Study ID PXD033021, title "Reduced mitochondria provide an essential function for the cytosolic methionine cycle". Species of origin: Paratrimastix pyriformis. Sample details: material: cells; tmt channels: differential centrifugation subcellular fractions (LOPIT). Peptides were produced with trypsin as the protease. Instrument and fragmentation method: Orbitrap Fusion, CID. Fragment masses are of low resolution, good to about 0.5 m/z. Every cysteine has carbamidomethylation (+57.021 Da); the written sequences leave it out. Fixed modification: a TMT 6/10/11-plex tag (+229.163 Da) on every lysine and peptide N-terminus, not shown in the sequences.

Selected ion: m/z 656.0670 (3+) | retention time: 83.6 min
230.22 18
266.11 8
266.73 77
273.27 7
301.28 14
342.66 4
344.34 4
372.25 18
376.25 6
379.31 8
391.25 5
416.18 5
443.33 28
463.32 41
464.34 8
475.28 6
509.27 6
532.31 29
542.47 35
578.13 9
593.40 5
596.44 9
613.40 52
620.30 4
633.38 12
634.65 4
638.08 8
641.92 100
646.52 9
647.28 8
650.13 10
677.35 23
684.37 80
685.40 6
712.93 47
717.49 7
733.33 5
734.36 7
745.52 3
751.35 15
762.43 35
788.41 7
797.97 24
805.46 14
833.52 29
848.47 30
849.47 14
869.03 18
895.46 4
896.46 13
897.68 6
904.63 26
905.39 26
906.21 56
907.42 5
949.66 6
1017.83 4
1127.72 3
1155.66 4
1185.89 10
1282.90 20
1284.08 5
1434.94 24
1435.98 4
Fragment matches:
y2^2+	266.73
y4	734.36
y5	805.46
y6	904.63
y7	1017.83
y9	1185.89
y9^2+	593.40
y10	1282.90
y10^2+	641.92
y11^2+	677.35
y12^2+	712.93
y13^2+	762.43
y14^2+	797.97
y15^2+	833.52
b1	301.28
b2	372.25
b3	443.33
b4	542.47
b5	613.40
b6	684.37
b9	949.66
b9^2+	475.28
b14	1434.94
b15^2+	896.46
y4-NH3	717.49
y5-NH3	788.41
a1	273.27
a2	344.34
y2 or b10^2+	532.31
prec-H2O^3+	650.13
b6 isotope	685.40
y10 isotope	1284.08
b14 isotope	1435.98
Candidate peptides:
- AAAVAAPPALVASDKR (prob. 99%)
Chemical formula: C82[13C]8H154N22[15N]2O24
Theoretical neutral mass: 1965.1777 Da
Mass error: +0.8 ppm
Matched intensity: 68%
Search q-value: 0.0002
From protein: Flavo-diiron protein FprA1 (PAPYR_9608, A0ABQ8UF57)
Protein positions: 853-868
Protein's organism: Paratrimastix pyriformis
Measured neutral mass: 1965.179 Da
Order not fixed by the main ion series: P8-A9, S13-D14